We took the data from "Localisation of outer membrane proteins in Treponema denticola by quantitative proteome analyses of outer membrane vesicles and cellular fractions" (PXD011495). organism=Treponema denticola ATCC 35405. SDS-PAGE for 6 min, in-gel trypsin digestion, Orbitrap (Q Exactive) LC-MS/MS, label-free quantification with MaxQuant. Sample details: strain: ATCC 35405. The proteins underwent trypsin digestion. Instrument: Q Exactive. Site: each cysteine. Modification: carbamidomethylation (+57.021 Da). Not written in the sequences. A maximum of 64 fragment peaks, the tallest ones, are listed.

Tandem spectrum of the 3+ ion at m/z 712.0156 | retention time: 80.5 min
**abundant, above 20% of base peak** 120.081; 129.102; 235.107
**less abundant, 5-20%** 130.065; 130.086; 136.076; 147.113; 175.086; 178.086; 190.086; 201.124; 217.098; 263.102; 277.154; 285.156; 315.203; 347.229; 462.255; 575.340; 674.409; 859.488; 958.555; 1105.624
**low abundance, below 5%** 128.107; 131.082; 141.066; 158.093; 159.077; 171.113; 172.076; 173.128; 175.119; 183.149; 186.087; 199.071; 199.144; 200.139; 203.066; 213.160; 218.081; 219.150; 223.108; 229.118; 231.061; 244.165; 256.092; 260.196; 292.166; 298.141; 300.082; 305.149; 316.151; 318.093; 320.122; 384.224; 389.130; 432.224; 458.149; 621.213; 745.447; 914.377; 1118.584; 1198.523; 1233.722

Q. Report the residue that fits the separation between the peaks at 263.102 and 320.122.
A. The two peaks differ by 57.020; this matches glycine (G), residue mass 57.021.

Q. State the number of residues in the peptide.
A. It contains 19 residues.

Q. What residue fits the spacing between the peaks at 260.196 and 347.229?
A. The match is serine (S): gap 87.033, residue mass 87.032.

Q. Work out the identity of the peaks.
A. 235.107 (a2), 120.081 (immonium F), 129.102 (y1-18), 147.113 (y1), 136.076 (immonium Y), 263.102 (b2), 575.340 (y5), 347.229 (y3), 859.488 (y8), 130.086 (y1-17), 1105.624 (y10), 285.156 (int VNA), 462.255 (y4), 958.555 (y9), 201.124 (int SI), 674.409 (y6), 745.447 (y7), 260.196 (y2), 292.166 (int YK), 320.122 (b3), 159.077 (int GT), 229.118 (int LD), 298.141 (int LDS-18), 1233.722 (y11), 432.224 (int FVNA), 316.151 (int LDS), 141.066 (int GT-18), 173.128 (int SI-28), 318.093 (int DDS), 203.066 (int DS), 186.087 (int NA), 300.082 (int DDS-18), 171.113 (int AV), 389.130 (int GTDD), 231.061 (int DD), 131.082 (int GT-28), 384.224 (int VNAV), 213.160 (int VL), 158.093 (int NA-28)

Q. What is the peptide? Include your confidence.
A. DFGTDDSYKFVNAVLDSIK
Posterior probability: 99%
Other contenders: none in contention

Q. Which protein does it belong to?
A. Transcription antitermination protein NusB (nusB, Q73M53), residues 115 to 133.

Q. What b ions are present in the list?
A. b2 and b3.

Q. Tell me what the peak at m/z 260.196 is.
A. The peak at m/z 260.196 belongs to y2, i.e. the last 2 residues (IK), charge 1+.